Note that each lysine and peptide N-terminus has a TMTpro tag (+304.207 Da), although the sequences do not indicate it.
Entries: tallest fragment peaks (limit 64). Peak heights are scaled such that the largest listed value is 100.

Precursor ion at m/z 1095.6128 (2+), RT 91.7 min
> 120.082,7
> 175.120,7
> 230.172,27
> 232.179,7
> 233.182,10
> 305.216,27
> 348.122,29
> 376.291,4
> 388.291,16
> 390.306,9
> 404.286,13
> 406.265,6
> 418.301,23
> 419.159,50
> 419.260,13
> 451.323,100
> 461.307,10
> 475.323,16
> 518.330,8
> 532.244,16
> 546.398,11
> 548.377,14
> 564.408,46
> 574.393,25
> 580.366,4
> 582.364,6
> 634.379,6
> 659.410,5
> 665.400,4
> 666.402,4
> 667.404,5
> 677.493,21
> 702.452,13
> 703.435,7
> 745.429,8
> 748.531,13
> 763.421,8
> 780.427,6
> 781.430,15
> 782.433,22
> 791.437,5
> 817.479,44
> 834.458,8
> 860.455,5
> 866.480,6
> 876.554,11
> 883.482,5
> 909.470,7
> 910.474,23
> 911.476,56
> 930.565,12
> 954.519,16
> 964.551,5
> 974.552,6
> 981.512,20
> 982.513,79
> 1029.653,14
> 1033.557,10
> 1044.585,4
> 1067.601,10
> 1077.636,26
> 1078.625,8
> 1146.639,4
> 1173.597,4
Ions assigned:
- y1+, 451.323
- cleaved tag, 305.216
- b7+, 1033.557
- b5+, 834.458
- b4+, 763.421
- y3+, 745.429
- b1+, 406.265
- y2+, 582.364
- b3+, 634.379
- y4+, 860.455
- y6+, 1044.585
- b8+, 1146.639
Sequences that fit:
- TVEEAAQLALDYMK (secure)
Formula: C85[13C]14H162N18[15N]4O30S | Calculated monoisotopic mass: 2189.1899 Da | Mass error: +9.7 ppm | Share of listed intensity explained: 19% | Source protein: Isoaspartyl peptidase/L-asparaginase (Asrgl1, Q8C0M9) | Residues: 260-273 | Measured neutral mass: 2189.211 Da

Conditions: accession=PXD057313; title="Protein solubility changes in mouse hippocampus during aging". Source species: Mus musculus. The sample: run type: fraction series; material: hippocampus; fraction: 1. Proteolytic enzyme: trypsin. Setup: Orbitrap Exploris 480, HCD.